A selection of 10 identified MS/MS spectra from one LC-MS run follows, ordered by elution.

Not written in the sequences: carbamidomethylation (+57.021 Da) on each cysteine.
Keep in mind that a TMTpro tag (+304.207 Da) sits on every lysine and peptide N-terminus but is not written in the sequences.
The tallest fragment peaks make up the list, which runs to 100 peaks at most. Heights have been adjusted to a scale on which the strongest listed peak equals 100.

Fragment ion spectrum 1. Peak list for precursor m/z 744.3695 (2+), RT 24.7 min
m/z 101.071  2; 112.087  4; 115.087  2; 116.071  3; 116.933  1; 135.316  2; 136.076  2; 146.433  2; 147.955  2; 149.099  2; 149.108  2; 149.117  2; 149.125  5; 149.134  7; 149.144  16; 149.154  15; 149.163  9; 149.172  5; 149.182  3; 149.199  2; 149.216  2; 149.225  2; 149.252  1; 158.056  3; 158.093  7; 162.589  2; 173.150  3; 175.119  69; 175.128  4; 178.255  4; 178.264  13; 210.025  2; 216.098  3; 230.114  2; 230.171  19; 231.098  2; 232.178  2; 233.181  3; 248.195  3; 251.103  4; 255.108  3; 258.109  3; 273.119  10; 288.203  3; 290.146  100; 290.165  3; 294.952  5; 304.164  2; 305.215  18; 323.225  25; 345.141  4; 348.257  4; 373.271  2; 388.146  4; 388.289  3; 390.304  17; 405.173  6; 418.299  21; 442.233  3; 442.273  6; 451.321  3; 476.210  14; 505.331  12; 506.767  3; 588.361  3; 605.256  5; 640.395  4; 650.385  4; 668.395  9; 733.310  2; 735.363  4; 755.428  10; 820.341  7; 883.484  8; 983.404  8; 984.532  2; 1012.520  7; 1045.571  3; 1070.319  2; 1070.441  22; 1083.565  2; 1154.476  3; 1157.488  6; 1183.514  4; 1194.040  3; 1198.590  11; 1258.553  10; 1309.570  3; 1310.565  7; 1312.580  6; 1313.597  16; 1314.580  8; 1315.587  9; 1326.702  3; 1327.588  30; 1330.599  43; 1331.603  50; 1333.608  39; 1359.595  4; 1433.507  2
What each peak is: y(1) +R 175.12, y(2) +D 290.15, y(3) +D 405.17, y(4) +A 476.21, y(5) +E 605.26, y(6) +Q 733.31, y(7) +S 820.34, y(8) +Y 983.40, y(9) +S 1070.44, b(1) +I 418.30, b(2) +S 505.33, b(3) +Y 668.40, b(4) +S 755.43, b(5) +Q 883.48, b(6) +E 1012.52, b(7) +A 1083.57, b(8) +D 1198.59, y(1)-NH3 158.09, y(2)-NH3 273.12, y(3)-NH3 388.15, b(3)-H2O 650.39, a(1) 390.30, a(3) 640.40, a(6) 984.53, p-H2O++ 735.36, int SQ 216.10, int QE-CO 230.11, int SY 251.10, int QE 258.11, int SQE 345.14, immonium Q 101.07, immonium R-NH3 112.09, immonium Y 136.08, tag ion 305.22
Possible sequences: {"ISYSQEADDR": "99%"}
From protein: Alkyldihydroxyacetonephosphate synthase, peroxisomal (Agps, Q8C0I1)
Measured neutral mass: 1486.724 Da
Order not fixed by the main ion series: none

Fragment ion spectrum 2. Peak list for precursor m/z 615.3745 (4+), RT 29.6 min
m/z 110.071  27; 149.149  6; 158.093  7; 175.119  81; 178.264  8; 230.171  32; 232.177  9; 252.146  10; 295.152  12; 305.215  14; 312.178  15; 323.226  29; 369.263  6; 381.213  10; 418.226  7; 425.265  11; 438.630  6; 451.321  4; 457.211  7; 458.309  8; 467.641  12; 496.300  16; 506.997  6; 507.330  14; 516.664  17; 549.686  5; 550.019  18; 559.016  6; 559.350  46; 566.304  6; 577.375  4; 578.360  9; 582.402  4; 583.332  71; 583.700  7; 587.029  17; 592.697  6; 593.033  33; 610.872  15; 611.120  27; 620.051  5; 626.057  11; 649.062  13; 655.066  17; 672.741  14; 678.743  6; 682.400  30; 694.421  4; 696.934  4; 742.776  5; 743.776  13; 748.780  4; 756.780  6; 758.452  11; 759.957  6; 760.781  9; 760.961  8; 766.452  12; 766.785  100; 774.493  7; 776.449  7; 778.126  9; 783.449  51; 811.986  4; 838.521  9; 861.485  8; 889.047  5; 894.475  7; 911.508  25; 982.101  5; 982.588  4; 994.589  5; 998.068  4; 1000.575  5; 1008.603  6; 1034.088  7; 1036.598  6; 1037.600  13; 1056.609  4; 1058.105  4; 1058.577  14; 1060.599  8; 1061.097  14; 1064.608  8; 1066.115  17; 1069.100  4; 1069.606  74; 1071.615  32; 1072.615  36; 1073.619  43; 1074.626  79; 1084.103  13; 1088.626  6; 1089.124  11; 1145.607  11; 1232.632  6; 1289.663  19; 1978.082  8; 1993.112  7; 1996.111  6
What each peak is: y(1) +R 175.12, y(2) +H 312.18, y(3) +L 425.27, y(4) +A 496.30, y(5) +S 583.33, y(6) +V 682.40, y(7) +T 783.45, y(8) +Q 911.51, y(9) +F 1058.58, y(10) +S 1145.61, y(11) +S 1232.63, y(12) +G 1289.66, y(13)++ +K 861.49, b(1)++ +K 369.26, b(4)+++ +KGS 438.63, b(5)+++ +S 467.64, b(6)++ +F 774.49, b(6)+++ 516.66, b(7)++ +Q 838.52, b(7)+++ 559.35, b(8)++ +T 889.05, b(8)+++ 593.03, b(9)+++ +V 626.06, b(10)++ +S 982.10, b(10)+++ 655.07, b(11)+++ +A 678.74, y(1)-NH3 158.09, y(2)-NH3 295.15, y(5)-NH3 566.30, y(8)-NH3 894.48, b(11)-H2O++ 1008.60, p-H2O++++ 610.87, p-NH3++++ 611.12, immonium H 110.07, tag ion 305.22
Possible sequences: {"KKGSSFQTVSALHR": "99%"}
Measured neutral mass: 2457.469 Da
Order not fixed by the main ion series: none

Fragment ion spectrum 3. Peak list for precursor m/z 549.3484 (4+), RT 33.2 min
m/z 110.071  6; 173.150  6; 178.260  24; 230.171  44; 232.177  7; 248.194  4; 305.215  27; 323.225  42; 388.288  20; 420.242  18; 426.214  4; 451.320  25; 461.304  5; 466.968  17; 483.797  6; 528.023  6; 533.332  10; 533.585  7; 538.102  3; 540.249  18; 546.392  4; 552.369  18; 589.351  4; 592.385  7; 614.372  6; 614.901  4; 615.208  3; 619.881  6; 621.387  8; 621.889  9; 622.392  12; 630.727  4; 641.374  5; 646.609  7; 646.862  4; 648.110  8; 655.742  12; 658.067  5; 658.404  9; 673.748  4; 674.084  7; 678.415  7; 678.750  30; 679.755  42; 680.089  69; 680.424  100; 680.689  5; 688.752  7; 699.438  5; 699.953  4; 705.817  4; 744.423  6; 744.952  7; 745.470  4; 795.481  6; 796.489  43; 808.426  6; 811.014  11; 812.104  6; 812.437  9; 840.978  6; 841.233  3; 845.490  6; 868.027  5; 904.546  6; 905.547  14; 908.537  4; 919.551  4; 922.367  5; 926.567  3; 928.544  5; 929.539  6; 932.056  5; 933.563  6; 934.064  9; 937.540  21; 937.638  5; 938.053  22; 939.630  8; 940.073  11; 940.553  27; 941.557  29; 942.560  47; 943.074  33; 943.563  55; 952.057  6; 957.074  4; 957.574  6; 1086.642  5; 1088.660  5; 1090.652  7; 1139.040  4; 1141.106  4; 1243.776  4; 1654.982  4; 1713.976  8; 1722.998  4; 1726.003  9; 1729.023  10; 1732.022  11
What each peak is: y(1) +K 451.32, y(2) +T 552.37, y(3) +F 699.44, y(4) +P 796.49, y(5)++ +K 614.90, y(7)+++ +NK 592.39, b(1) +D 420.24, b(3)++ +NK 483.80, b(4)++ +K 699.95, b(4)+++ 466.97, tag ion 305.22
Possible sequences: {"DNKKPFTK": "90%"}
From protein: Short-chain specific acyl-CoA dehydrogenase, mitochondrial (Acads, Q07417)
Measured neutral mass: 2193.364 Da
Order not fixed by the main ion series: N2-K3

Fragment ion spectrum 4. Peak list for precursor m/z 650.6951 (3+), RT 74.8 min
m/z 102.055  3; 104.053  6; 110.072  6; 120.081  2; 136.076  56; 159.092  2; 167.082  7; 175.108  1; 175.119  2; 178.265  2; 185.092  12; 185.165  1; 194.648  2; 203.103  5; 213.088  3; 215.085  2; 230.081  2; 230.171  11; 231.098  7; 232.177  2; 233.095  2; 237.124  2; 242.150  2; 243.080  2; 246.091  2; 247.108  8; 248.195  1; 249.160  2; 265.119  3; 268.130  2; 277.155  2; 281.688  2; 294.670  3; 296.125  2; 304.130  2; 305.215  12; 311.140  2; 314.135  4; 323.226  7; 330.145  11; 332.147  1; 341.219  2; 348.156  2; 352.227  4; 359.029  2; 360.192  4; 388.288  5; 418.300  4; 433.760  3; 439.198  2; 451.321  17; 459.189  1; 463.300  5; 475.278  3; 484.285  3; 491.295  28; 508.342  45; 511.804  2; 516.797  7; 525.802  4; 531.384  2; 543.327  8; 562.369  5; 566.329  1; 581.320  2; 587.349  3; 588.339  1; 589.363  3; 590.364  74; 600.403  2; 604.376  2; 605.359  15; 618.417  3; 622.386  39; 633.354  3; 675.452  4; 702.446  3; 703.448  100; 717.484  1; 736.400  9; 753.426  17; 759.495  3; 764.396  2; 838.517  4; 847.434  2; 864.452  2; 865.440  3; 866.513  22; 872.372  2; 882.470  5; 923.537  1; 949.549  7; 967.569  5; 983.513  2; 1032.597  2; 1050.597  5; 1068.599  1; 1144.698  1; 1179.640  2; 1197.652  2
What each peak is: y(1) +K 451.32, y(2) +G 508.34, y(3) +N 622.39, y(4) +M 753.43, y(5) +E 882.47, y(6) +T 983.51, b(1) +W 491.30, b(2) +V 590.36, b(3) +I 703.45, b(4) +Y 866.51, b(6) +TT 1068.60, b(7) +E 1197.65, y(3)-H2O 604.38, y(3)-NH3 605.36, y(4)-NH3 736.40, y(5)-H2O 864.45, y(5)-NH3 865.44, b(5)-H2O 949.55, b(6)-H2O 1050.60, b(7)-H2O 1179.64, a(1) 463.30, a(2) 562.37, a(3) 675.45, a(4) 838.52, int TT-CO 175.11, int TT-H2O 185.09, int TT 203.10, int TE-H2O 213.09, int TE 231.10, int YT-CO 237.12, int MN 246.09, int YT-H2O 247.11, int IY-CO 249.16, int YT 265.12, int IY 277.16, int TTE-H2O 314.14, int TTE 332.15, immonium E 102.06, immonium M 104.05, immonium Y 136.08, immonium W 159.09, tag ion 305.22
Possible sequences: {"WVIYTTEMNGK": "99%"}
From protein: NADH dehydrogenase [ubiquinone] 1 alpha subcomplex subunit 12 (Ndufa12, Q7TMF3)
Measured neutral mass: 1949.063 Da
Order not fixed by the main ion series: none

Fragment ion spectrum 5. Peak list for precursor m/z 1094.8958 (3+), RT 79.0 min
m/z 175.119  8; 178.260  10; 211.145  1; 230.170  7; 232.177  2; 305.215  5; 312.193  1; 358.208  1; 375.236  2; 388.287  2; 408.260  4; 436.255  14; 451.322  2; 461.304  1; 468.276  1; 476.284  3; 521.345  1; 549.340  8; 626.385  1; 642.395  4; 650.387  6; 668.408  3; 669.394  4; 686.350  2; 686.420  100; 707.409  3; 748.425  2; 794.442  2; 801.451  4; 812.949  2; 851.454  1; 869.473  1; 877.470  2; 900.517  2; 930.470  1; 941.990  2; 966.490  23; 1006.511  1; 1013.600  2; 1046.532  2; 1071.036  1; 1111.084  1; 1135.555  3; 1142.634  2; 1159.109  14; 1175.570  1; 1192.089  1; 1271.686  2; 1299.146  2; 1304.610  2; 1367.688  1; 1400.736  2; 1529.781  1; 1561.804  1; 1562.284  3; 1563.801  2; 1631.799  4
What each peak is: y(1) +R 175.12, y(3) +TV 375.24, y(4) +T 476.28, y(6) +PL 686.42, y(7) +D 801.45, y(8) +V 900.52, y(9) +L 1013.60, y(10) +E 1142.63, y(11) +E 1271.69, y(12) +E 1400.74, y(13) +E 1529.78, y(17)++ 1159.11, y(22)++ 1367.69, b(1) +M 436.26, b(2) +L 549.34, b(3) +T 650.39, b(4) +G 707.41, b(5) +S 794.44, b(7) +GD 966.49, b(9)++ +PK 748.43, b(10)++ +E 812.95, b(11)++ +E 877.47, b(12)++ +E 941.99, b(13)++ +E 1006.51, b(14)++ +E 1071.04, b(15)++ +E 1135.56, b(16)++ +L 1192.09, b(18)++ +VD 1299.15, y(3)-NH3 358.21, y(6)-H2O 668.41, y(6)-NH3 669.39, a(1) 408.26, a(2) 521.35, int PL 211.15, int PLT 312.19, int PKEEEE 1046.53, tag ion 305.22
Possible sequences: {"MLTGSGDPKEEEEEELVDPLTTVR": "90%"}
From protein: Cytochrome b-c1 complex subunit 6, mitochondrial (Uqcrh, P99028)
Measured neutral mass: 3281.666 Da
Order not fixed by the main ion series: G6-D7, P8-K9, P19-L20, T22-V23

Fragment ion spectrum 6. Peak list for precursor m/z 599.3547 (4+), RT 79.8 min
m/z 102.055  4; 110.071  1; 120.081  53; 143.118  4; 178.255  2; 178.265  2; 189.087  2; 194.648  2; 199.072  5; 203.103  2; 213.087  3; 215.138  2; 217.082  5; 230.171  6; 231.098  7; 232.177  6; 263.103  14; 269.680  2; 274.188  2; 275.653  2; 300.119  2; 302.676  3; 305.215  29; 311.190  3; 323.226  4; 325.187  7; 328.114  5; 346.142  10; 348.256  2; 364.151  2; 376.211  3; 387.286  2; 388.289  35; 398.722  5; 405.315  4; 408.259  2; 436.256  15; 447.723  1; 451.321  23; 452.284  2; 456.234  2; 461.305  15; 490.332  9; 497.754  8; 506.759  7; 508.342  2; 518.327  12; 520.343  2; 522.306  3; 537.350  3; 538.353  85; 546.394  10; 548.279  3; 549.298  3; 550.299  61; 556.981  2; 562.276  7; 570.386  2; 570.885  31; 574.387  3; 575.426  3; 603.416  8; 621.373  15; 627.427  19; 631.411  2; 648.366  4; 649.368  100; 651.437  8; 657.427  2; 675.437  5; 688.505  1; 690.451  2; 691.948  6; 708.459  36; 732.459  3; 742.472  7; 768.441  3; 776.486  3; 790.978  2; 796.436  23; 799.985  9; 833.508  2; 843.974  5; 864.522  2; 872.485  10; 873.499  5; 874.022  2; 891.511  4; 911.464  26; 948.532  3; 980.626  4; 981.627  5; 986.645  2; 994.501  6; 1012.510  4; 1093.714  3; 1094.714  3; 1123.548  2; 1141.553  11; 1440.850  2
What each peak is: y(1) +K 451.32, y(2) +S 538.35, y(2)++ 269.68, y(3) +L 651.44, y(4) +G 708.46, y(5)++ +K 570.89, y(6)++ +L 627.43, y(7)++ +E 691.95, y(8)++ +T 742.47, y(9)++ +D 799.99, b(1) +M 436.26, b(2) +N 550.30, b(3) +V 649.37, b(4) +F 796.44, b(5) +D 911.46, b(6) +T 1012.51, b(7) +E 1141.55, b(9)++ +LK 843.97, b(10)++ +G 872.49, y(2)-H2O 520.34, y(4)-H2O 690.45, y(9)-H2O++ 790.98, y(10)-H2O++ 864.52, b(6)-H2O 994.50, b(7)-H2O 1123.55, a(1) 408.26, a(2) 522.31, a(3) 621.37, a(4) 768.44, int DT-CO 189.09, int DT-H2O 199.07, int TE-CO 203.10, int TE-H2O 213.09, int DT 217.08, int TE 231.10, int FD 263.10, int FDT-H2O 346.14, int FDT 364.15, int KG 490.33, int LK 546.39, int LKG 603.42, int ELK-H2O 657.43, int ELK 675.44, int ELKG 732.46, int TELK 776.49, immonium E 102.06, immonium F 120.08, tag ion 305.22
Possible sequences: {"MNVFDTELKGLSK": "99%"}
From protein: Sarcoplasmic/endoplasmic reticulum calcium ATPase 2 (Atp2a2, O55143)
Measured neutral mass: 2393.390 Da
Order not fixed by the main ion series: none

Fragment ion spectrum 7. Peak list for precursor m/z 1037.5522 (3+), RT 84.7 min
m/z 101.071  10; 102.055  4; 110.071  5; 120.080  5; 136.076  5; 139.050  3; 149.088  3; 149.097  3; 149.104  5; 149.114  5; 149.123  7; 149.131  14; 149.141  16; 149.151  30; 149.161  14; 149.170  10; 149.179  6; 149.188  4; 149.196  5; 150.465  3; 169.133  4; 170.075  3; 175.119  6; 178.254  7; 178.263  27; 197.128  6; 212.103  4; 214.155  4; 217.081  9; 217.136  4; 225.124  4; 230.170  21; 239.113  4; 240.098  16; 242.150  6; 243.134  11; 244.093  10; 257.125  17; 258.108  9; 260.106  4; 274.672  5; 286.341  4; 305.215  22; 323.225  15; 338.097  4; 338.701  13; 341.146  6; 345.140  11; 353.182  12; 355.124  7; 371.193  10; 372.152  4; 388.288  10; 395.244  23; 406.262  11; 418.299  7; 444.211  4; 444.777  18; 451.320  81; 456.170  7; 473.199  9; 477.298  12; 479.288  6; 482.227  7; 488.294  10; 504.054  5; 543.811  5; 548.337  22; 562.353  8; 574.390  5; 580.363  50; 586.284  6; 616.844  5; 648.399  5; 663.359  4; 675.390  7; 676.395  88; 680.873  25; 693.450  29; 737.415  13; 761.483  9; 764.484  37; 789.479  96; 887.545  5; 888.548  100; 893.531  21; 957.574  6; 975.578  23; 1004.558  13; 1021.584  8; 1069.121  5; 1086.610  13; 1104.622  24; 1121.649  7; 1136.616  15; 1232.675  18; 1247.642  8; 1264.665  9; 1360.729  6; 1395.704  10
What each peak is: y(1) +K 451.32, y(2) +E 580.36, y(3) +L 693.45, y(4) +A 764.48, y(5) +E 893.53, y(6) +Q 1021.58, y(7) +D 1136.62, y(8) +Q 1264.67, y(9) +M 1395.70, b(1) +T 406.26, b(2) +A 477.30, b(3) +A 548.34, b(4) +Q 676.40, b(5) +I 789.48, b(6) +V 888.55, b(7) +S 975.58, b(8) +E 1104.62, b(9) +Q 1232.68, b(10) +Q 1360.73, y(2)-H2O 562.35, y(6)-NH3 1004.56, y(8)-NH3 1247.64, b(7)-H2O 957.57, b(8)-H2O 1086.61, a(4) 648.40, a(5) 761.48, int QI-CO 214.16, int SE 217.08, int LE-H2O 225.12, int EQ-H2O 240.10, int QI 242.15, int LE 243.13, int QD 244.09, int QQ 257.13, int EQ 258.11, int MQ 260.11, int SEQ 345.14, int QLE-H2O 353.18, int QLE 371.19, int QDQ 372.15, int VSEQ 444.21, int SEQQ 473.20, immonium Q 101.07, immonium E 102.06, tag ion 305.22
Possible sequences: {"TAAQIVSEQQLELMQDQEALEK": "90%"}
From protein: Glutamyl-tRNA(Gln) amidotransferase subunit B, mitochondrial (Gatb, Q99JT1)
Measured neutral mass: 3109.635 Da
Order not fixed by the main ion series: L11-L13

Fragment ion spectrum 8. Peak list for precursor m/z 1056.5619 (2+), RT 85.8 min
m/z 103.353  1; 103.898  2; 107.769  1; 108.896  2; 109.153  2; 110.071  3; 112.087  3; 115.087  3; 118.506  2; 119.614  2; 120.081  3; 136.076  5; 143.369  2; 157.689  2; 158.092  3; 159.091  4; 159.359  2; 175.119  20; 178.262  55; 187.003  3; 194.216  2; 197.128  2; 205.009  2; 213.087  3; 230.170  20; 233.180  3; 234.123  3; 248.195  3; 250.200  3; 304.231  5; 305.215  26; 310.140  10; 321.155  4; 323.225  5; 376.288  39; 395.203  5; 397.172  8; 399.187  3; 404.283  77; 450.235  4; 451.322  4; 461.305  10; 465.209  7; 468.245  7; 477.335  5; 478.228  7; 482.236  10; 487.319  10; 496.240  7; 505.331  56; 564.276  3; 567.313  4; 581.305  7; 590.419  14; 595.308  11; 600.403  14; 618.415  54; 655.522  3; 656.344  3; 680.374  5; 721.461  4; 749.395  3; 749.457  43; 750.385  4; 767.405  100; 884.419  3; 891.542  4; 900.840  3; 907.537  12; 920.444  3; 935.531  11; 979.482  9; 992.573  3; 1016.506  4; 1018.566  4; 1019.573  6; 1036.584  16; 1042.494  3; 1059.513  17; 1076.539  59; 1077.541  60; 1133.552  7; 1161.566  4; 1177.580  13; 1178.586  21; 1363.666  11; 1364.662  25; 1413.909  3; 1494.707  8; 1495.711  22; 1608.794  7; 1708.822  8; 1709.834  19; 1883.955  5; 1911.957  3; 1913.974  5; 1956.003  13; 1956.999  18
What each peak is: y(1) +R 175.12, y(3) +GY 395.20, y(4) +S 482.24, y(5) +V 581.31, y(6) +V 680.37, y(7) +S 767.41, y(9) +PD 979.48, y(10) +P 1076.54, y(11) +T 1177.58, y(12) +W 1363.67, y(13) +M 1494.71, y(15) +TI 1708.82, b(1) +V 404.28, b(2) +T 505.33, b(3) +I 618.42, b(4) +M 749.46, b(5) +W 935.53, b(6) +T 1036.58, y(1)-NH3 158.09, y(2)-NH3 321.16, y(4)-NH3 465.21, y(5)-NH3 564.28, y(7)-H2O 749.40, y(7)-NH3 750.39, y(10)-NH3 1059.51, b(2)-H2O 487.32, b(3)-H2O 600.40, b(6)-H2O 1018.57, a(1) 376.29, a(2) 477.34, a(3) 590.42, a(4) 721.46, a(5) 907.54, int PD 213.09, int PPD 310.14, int PPDS 397.17, int PDSV 399.19, int PPDSV 496.24, int PPDSVV 595.31, immonium R-NH3 112.09, immonium Y 136.08, immonium W 159.09, tag ion 305.22, y(10) M+1 1077.54
Possible sequences: {"VTIMWTPPDSVVSGYR": "99%"}
From protein: Fibronectin (Fn1, P11276)
Measured neutral mass: 2111.109 Da
Order not fixed by the main ion series: P8-D9, G14-Y15

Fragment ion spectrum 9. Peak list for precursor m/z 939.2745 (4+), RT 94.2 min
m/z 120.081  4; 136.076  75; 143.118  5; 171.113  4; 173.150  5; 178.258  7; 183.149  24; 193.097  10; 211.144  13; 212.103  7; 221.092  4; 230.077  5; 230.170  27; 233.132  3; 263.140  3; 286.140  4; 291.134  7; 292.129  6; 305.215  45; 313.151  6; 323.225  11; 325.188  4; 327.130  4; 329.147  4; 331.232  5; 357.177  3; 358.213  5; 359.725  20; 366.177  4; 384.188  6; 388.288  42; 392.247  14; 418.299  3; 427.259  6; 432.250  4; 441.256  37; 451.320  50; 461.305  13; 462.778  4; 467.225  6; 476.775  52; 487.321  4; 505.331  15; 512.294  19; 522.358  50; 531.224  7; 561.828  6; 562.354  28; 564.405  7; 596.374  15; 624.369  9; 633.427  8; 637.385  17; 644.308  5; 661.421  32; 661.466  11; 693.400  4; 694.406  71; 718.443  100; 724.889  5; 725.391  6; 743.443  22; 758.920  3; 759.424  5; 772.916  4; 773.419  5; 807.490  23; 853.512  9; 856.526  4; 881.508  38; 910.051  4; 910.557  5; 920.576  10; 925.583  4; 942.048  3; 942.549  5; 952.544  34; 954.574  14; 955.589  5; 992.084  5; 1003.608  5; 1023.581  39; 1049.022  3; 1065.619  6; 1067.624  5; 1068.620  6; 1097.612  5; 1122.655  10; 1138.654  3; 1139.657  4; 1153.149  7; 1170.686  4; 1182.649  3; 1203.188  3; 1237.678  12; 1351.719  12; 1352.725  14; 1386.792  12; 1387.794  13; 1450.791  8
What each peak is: y(1) +K 451.32, y(2) +A 522.36, y(3) +D 637.39, y(4) +G 694.41, y(5) +L 807.49, y(6) +L 920.58, y(8) +AM(ox) 1138.65, y(11) +PNT 1450.79, y(12)++ +K 942.05, b(1) +S 392.25, b(2) +L 505.33, b(3) +G 562.35, b(4) +V 661.42, b(5) +G 718.44, b(6) +Y 881.51, b(7) +A 952.54, b(8) +A 1023.58, b(9) +V 1122.66, b(10) +D 1237.68, b(11) +N 1351.72, y(7)-CH4SO 1003.61, y(11)-CH4SO 1386.79, y(12)-CH4SO++ 910.05, b(2)-H2O 487.32, a(4) 633.43, a(6) 853.51, int LG-CO 143.12, int LG 171.11, int PI-CO 183.15, int GY-CO 193.10, int PI 211.14, int NP 212.10, int GY 221.09, int DN 230.08, int AVD 286.14, int GYA 292.13, int PNT 313.15, int NPI 325.19, int DNP 327.13, int VDN 329.15, int AAVD 357.18, int PIF 358.21, int PNTA 384.19, int PNTAM(ox) 531.22, int YK 596.37, int PNTAM(ox)L 644.31, int FYK 743.44, int IFYK 856.53, immonium F 120.08, immonium Y 136.08, tag ion 305.22, y(12)-CH4SO++ M+1 910.56, y(12)++ M+1 942.55, b(11) M+1 1352.73, y(11)-CH4SO M+1 1387.79
Possible sequences: {"SLGVGYAAVDNPIFYKPNTAM(ox)LLGDAK": "99%"}
From protein: NAD(P) transhydrogenase, mitochondrial (Nnt, Q61941)
Measured neutral mass: 3753.069 Da
Order not fixed by the main ion series: P12-Y15, P17-T19, A20-M21

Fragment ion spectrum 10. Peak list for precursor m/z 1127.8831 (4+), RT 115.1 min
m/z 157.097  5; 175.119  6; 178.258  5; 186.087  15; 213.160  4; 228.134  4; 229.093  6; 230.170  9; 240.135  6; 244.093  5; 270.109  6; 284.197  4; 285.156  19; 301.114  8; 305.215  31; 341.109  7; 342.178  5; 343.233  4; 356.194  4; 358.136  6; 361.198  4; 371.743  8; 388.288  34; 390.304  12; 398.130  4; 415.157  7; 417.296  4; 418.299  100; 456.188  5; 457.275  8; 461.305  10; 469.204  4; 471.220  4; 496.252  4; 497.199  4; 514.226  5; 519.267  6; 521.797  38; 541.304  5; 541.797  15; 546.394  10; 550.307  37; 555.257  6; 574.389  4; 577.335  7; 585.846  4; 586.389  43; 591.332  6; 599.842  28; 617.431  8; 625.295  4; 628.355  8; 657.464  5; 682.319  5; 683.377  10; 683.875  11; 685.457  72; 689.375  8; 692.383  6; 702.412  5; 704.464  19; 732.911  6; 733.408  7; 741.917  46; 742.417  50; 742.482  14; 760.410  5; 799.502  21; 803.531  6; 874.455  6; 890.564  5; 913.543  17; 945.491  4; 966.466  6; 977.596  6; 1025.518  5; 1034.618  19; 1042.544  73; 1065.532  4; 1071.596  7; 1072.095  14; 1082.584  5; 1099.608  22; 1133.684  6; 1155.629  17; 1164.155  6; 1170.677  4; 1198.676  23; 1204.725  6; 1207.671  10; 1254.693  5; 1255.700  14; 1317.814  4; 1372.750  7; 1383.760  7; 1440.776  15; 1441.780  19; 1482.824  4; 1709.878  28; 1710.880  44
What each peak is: y(1) +R 175.12, y(2) +W 361.20, y(4) +GT 519.27, y(6) +GL 689.38, y(7) +A 760.41, y(8) +N 874.46, y(9) +A 945.49, y(10) +P 1042.54, y(11) +I 1155.63, y(12) +V 1254.69, y(13) +W 1440.78, y(16) +PGD 1709.88, y(17)++ +K 1071.60, b(1) +L 418.30, b(3) +PA 586.39, b(4) +V 685.46, b(5) +G 742.48, b(6) +G 799.50, b(7) +N 913.54, b(9) +EG 1099.61, b(10) +V 1198.68, b(11) +G 1255.70, b(12) +Q 1383.76, b(13) +V 1482.82, y(10)-NH3 1025.52, b(9)-NH3 1082.58, a(1) 390.30, a(4) 657.46, a(10) 1170.68, int VG 157.10, int GQ 186.09, int VI 213.16, int QV 228.13, int GGN 229.09, int NE 244.09, int PGD 270.11, int VIA 284.20, int VGQ 285.16, int GNE 301.11, int GVGQ 342.18, int NAGL 356.19, int GGNE 358.14, int PGDW 456.19, int PAVGGN 496.25, int LK 546.39, int PGDWV 555.26, int ALK 617.43, int KPGD 702.41, int SALK 704.46, tag ion 305.22, y(17)++ M+1 1072.10, y(13) M+1 1441.78, y(16) M+1 1710.88
Possible sequences: {"LPAVGGNEGVGQVIAVGSSVSALKPGDWVIPANAGLGTWR": "99%"}
From protein: Enoyl-[acyl-carrier-protein] reductase, mitochondrial (Mecr, Q9DCS3)
Measured neutral mass: 4507.503 Da
Order not fixed by the main ion series: P2-A3, E8-G9, I14-L23, P25-D27, G35-L36, G37-T38

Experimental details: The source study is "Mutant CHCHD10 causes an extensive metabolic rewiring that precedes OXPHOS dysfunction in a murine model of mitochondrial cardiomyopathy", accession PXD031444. The sample derives from Mus musculus. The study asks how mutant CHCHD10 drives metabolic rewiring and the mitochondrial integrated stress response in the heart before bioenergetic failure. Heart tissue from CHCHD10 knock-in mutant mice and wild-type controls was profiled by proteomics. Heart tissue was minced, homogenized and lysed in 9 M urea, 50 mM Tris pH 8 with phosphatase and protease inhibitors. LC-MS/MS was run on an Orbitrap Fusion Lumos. Conditions of this sample: material: heart. Protein digestion was performed with trypsin. The spectra come from Orbitrap Fusion Lumos, and fragmentation was by HCD.